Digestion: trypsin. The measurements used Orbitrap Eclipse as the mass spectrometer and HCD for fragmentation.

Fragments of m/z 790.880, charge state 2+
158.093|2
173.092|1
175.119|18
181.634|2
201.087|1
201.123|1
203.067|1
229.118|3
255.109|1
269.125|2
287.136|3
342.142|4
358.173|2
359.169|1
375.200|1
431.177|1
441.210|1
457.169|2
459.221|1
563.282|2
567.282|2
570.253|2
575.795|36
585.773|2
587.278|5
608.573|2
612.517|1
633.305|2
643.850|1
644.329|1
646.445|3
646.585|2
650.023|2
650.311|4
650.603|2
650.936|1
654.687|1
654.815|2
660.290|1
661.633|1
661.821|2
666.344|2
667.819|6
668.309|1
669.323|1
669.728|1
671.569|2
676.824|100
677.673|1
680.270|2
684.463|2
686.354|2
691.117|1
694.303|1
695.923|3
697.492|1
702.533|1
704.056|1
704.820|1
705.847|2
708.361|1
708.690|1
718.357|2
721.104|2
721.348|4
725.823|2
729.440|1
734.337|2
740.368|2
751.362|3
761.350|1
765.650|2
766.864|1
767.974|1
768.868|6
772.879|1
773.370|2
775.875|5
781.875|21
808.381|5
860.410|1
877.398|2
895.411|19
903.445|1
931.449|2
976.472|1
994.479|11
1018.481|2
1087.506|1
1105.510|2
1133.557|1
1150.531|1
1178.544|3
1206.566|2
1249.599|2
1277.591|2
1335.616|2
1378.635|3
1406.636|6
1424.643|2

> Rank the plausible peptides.
1. LDSDRVSSASSTAER, near certain, 99%

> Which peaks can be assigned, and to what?
676.824 -> y13++, 575.795 -> y11++, 781.875 -> parent-H2O++, 895.411 -> y9, 175.119 -> y1, 994.479 -> y10, 1406.636 -> b14, 667.819 -> y13-H2O++, 808.381 -> y8, 587.278 -> b5, 650.311 -> y6, 721.348 -> y7, 229.118 -> b2, 287.136 -> y2-NH3, 734.337 -> y14++, 570.253 -> b5-NH3, 931.449 -> b9, 567.282 -> y11-NH3++, 158.093 -> y1-NH3, 358.173 -> y3-NH3, 1277.591 -> b13, 1105.510 -> b11, 1249.599 -> a13, 633.305 -> y12++, 1018.481 -> b10, 725.823 -> y14-NH3++, 1335.616 -> y13-NH3, 563.282 -> y5, 877.398 -> y9-H2O, 1206.566 -> b12, 976.472 -> y10-H2O, 375.200 -> y3, 1087.506 -> b11-H2O, 203.067 -> internal-DS, 201.123 -> a2, 668.309 -> y13-NH3++, 201.087 -> internal-AE, 860.410 -> b8, 173.092 -> internal-TA, 359.169 -> internal-SDR, 1133.557 -> y11-NH3, 459.221 -> y4-NH3, 431.177 -> b4, 669.323 -> b6-NH3

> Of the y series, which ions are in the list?
y1, y3, y5, y6, y7, y8, y9, y10, y11, y12, y13 and y14.